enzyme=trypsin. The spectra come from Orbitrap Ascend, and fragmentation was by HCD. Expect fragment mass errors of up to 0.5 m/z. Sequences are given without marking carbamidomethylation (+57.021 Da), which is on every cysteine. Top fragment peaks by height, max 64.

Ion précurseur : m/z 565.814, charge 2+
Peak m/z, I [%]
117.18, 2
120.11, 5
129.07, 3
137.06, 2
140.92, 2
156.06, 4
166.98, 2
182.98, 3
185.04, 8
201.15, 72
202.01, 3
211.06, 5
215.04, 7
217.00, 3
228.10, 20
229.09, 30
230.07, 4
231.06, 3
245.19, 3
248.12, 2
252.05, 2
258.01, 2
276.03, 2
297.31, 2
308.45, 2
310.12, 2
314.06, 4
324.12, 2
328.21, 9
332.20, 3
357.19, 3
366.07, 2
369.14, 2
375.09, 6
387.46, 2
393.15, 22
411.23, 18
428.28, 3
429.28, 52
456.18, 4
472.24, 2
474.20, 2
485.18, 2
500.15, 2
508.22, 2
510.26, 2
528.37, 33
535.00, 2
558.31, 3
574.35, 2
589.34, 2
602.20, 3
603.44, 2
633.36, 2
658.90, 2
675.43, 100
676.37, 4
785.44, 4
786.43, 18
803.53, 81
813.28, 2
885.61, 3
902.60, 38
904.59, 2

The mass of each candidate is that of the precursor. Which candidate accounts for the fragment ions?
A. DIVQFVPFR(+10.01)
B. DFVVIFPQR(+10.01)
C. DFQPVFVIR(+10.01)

Choice A, DIVQFVPFR(+10.01). b and y ions matched in the spectrum: 12 for A, 3 for B and 2 for C.

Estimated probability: 99%
Assignments:
120.11	immonium F
185.04	y1
201.15	a2
211.06	b2-18
229.09	b2
328.21	b3
332.20	y2
411.23	y3-18
428.28	a4
429.28	y3
456.18	b4
528.37	y4
675.43	y5
676.37	y5 iso1
785.44	y6-18
786.43	y6-17
803.53	y6
885.61	y7-17
902.60	y7